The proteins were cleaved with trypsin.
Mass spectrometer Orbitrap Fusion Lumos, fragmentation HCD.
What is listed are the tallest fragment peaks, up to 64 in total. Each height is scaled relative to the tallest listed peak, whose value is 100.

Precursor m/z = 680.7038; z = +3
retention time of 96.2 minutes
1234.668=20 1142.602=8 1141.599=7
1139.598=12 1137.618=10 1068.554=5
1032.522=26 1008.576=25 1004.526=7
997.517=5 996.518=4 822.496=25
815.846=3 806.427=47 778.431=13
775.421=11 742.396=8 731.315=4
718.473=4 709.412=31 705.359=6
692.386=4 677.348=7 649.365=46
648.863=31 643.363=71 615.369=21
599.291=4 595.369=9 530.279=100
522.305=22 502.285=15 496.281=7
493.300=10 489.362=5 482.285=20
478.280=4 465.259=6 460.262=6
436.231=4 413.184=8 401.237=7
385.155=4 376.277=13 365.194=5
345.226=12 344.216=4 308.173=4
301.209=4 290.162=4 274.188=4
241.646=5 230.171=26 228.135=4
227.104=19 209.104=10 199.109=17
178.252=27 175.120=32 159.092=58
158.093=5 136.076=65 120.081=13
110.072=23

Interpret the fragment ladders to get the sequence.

With m/z 680.7038 and charge 3+, the precursor has a neutral mass of 2039.090 Da.

Here is the y series, read from the C-terminus and starting from water plus a proton (19.018):
y1 175.120: +156.102 = R
y2 274.188: +99.068 = V
y3 345.226: +71.038 = A
y4 482.285: +137.059 = H
y5 595.369: +113.084 = L/I
y6 709.412: +114.043 = N
y7 822.496: +113.084 = L/I
y8 1008.576: +186.080 = W
y9 1137.618: +129.042 = E
y10 1234.668: +97.050 = P
Subtract the last y ion from the whole peptide (MH+): 805.43 = a stretch of undetermined residues

Reading the b ions from the N-terminus, with a proton (1.007) as the start:
b1 344.216: +343.209 = N with the terminal +229.16
b2 401.237: +57.021 = G
b3 530.279: +129.042 = E
b4 643.363: +113.084 = L/I
b5 806.427: +163.064 = Y
b7 1032.522: +226.095 = a gap that could be E + P

matched_peptide = [TMT6plex]-NGEIYPEWLNIHAVR; calculated_mass = 2039.079 Da. These steps cannot tell L from I.

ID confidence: secure, 99%
Explained peaks:
175.120 y1 +R
274.188 y2 +V
345.226 y3 +A
482.285 y4 +H
241.646 y4++
595.369 y5 +I
709.412 y6 +N
822.496 y7 +L
1008.576 y8 +W
1137.618 y9 +E
1234.668 y10 +P
344.216 b1 +[TMT6plex]-N
401.237 b2 +G
530.279 b3 +E
643.363 b4 +I
806.427 b5 +Y
1032.522 b7 +PE
158.093 y1-NH3
465.259 y4-NH3
692.386 y6-NH3
496.281 y8-NH3++
502.285 a3
615.369 a4
778.431 a5
1004.526 a7
199.109 internal-PE-CO
209.104 internal-HA
227.104 internal-PE
228.135 internal-LN
308.173 internal-HAV
365.194 internal-NIH
413.184 internal-PEW
436.231 internal-NIHA
478.280 internal-LNIH
110.072 imm H
136.076 imm Y
159.092 imm W
230.171 cleaved tag